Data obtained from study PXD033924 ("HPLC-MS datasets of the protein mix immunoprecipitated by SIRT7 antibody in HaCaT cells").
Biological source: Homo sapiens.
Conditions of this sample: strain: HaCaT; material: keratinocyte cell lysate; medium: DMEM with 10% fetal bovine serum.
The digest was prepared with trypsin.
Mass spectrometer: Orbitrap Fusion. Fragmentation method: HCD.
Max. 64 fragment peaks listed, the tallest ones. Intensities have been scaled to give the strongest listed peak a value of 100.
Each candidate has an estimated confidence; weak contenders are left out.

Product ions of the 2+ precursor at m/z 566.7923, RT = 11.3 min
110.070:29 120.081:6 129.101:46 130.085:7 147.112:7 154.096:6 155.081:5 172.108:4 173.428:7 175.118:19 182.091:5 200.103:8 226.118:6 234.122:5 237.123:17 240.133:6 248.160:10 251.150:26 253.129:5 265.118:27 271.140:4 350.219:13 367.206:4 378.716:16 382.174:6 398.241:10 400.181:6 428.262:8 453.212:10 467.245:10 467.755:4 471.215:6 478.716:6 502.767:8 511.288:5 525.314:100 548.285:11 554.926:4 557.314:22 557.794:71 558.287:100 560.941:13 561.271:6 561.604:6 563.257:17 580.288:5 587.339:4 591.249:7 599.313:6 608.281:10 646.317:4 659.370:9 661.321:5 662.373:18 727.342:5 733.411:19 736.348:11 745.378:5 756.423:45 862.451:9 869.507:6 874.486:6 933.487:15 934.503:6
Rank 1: QAAEAHPPVGR
Conf.: 0.90
Other contenders: n/a
Formula: C48H77N17O15
Theoretical neutral mass: 1131.5785 Da
Intensity explained: 53%
Bond coverage: 8 of 10
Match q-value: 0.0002
Stretches of unproven order: P8-G10
Annotation:
m/z 525.31: y5
m/z 558.29: p-NH3^2+
m/z 557.79: p-H2O^2+
m/z 110.07: imm H
m/z 175.12: y1
m/z 733.41: y7
m/z 662.37: y6
m/z 933.49: y9
m/z 467.25: y9^2+
m/z 453.21: b5-H2O
m/z 608.28: b6
m/z 862.45: y8
m/z 502.77: y10^2+
m/z 200.10: b2
m/z 428.26: y4
m/z 591.25: b6-NH3
m/z 382.17: b4-H2O
m/z 400.18: b4
m/z 471.22: b5
m/z 182.09: b2-H2O
m/z 253.13: b3-H2O
m/z 271.14: b3
m/z 172.11: a2
m/z 367.21: y7^2+